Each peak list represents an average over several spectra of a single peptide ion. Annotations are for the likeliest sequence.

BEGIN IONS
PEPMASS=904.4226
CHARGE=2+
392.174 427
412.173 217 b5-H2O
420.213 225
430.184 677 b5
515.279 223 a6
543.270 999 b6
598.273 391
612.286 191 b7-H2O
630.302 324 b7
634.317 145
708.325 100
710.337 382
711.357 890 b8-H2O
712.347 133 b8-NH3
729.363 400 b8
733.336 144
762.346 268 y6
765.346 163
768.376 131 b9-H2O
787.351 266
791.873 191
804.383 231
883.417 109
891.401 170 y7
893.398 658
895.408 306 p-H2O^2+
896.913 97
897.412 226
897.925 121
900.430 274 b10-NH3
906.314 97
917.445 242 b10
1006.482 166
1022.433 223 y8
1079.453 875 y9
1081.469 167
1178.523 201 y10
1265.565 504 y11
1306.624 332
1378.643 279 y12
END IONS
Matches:
1) N[Deamidated]GSGIISVGMEEEDLTR (good)
Mods: deamidation on N1 | Chemical formula: C73H122N20O31S | Calculated monoisotopic mass: 1806.8306 Da | Cleavages seen: 7 of 16

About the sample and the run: The analysed material came from Zea mays. Fragmentation used: CID.